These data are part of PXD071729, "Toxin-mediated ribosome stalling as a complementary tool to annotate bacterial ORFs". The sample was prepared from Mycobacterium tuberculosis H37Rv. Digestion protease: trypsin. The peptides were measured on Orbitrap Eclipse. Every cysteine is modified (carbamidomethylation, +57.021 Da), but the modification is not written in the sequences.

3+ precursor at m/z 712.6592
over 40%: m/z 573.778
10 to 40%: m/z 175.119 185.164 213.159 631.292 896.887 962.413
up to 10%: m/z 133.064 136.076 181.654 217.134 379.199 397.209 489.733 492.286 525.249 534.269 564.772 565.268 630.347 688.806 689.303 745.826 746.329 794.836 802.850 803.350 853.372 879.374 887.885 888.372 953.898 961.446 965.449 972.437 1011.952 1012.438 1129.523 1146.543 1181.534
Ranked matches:
  IVMSTNNDDPAGACRPFDR (99%)
Molecular formula: C87H138N28O31S2
Calculated mass: 2134.9524 Da
Error: +1.6 ppm
Cleavages seen: 13 of 18
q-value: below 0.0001
Neutral mass: 2134.956 Da
Order taken from the database: G12-R15, P16-D18
Fragment annotation:
y1	175.119
y4	534.269
y8++	489.733
y9++	525.249
y10	1146.543
y10++	573.778
y11++	631.292
y12++	688.806
y13++	745.826
y14++	802.850
y15++	853.372
y16++	896.887
y17++	962.413
y18++	1011.952
b2	213.159
y8-NH3	961.446
y10-NH3	1129.523
y10-H2O++	564.772
y10-NH3++	565.268
y16-H2O++	887.885
y16-NH3++	888.372
y17-NH3++	953.898
b18-H2O++	972.437
a2	185.164
y13++ isotope	746.329
y14++ isotope	803.350